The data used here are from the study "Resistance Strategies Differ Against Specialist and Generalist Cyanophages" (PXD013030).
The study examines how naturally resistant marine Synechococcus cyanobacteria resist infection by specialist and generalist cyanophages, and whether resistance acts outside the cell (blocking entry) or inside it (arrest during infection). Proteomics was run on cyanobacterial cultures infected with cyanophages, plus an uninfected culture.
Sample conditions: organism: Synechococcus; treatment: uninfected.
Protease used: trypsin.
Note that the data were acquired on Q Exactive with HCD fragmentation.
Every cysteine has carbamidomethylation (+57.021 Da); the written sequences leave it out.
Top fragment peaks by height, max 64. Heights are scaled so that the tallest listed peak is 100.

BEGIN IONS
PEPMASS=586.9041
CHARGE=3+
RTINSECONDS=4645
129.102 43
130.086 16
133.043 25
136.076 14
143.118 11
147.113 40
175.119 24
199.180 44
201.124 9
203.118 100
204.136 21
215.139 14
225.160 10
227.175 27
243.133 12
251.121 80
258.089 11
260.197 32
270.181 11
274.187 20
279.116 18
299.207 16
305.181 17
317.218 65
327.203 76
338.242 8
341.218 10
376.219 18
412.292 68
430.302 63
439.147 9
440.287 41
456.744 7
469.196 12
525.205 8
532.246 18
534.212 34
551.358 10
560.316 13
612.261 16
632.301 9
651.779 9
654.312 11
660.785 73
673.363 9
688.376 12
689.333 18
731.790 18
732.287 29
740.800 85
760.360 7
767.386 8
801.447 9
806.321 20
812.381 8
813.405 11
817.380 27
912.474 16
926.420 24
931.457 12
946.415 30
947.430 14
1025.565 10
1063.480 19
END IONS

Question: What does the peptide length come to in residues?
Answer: The peptide has 15 residues.

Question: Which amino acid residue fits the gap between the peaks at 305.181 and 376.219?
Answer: Here the gap is 71.038, a match for alanine (A) with its residue mass of 71.037.

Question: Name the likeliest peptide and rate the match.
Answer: FMCPCHGSQYDATGK
Certainty: 99%

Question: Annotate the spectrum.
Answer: 129.10 y1-H2O; 130.09 y1-NH3; 133.04 immonium C(cam); 136.08 immonium Y; 147.11 y1; 204.14 y2; 251.12 a2; 279.12 b2; 305.18 y3; 376.22 y4; 439.15 b3; 532.25 y10^2; 612.26 y11^2; 651.78 y12-H2O^2; 654.31 y6; 660.79 y12^2; 731.79 y13-H2O^2; 732.29 y13-NH3^2; 740.80 y13^2; 806.32 y14^2; 926.42 y9; 1063.48 y10

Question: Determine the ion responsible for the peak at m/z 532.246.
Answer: m/z 532.246 is assigned as y10^2, that is, the last 10 residues (HGSQYDATGK), charge 2+.

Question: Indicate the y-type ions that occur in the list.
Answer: y1, y2, y3, y4, y6, y9, y10, y11, y12, y13 and y14.

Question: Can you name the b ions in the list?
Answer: b2 and b3.

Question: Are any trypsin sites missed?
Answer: None.